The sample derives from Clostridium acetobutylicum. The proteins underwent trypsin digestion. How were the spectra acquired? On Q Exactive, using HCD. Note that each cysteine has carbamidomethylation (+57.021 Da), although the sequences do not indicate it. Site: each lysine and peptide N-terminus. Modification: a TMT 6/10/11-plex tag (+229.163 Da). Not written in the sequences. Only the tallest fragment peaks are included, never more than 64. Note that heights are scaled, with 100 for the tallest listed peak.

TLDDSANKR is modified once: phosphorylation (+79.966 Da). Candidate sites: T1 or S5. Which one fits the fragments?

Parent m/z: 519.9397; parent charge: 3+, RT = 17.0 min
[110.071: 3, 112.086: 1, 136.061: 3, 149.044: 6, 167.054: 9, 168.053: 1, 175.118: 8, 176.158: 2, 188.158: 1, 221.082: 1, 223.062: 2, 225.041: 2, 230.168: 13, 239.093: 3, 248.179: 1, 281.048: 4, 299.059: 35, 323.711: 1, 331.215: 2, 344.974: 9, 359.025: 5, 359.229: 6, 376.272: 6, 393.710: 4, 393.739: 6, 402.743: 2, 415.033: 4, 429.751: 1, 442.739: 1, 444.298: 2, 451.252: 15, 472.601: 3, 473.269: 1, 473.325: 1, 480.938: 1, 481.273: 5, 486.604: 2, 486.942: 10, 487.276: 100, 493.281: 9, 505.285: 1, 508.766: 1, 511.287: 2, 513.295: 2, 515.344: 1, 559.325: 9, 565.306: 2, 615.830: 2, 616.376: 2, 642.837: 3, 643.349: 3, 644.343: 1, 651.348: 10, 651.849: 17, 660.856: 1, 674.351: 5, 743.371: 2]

Evidence: b(1) at 331.215, b(3) at 559.325 and b(4) at 674.351. Fits S5. Does not fit T1. Modified at S5: TLDDS(ph)ANKR.

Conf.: confident, 99%
Peak annotations:
487.28: prec-H3PO4+++
451.25: y(6)-H3PO4++
230.17: cleaved tag
559.33: b(3)
175.12: y(1)
359.23: y(4)++
393.74: y(5)-H3PO4++
674.35: b(4)
331.22: b(1)
743.37: b(5)-H3PO4
444.30: b(2)
565.31: y(8)-H3PO4++
508.77: y(7)-H3PO4++
515.34: y(2)-NH3
112.09: immonium R-NH3
323.71: y(3)++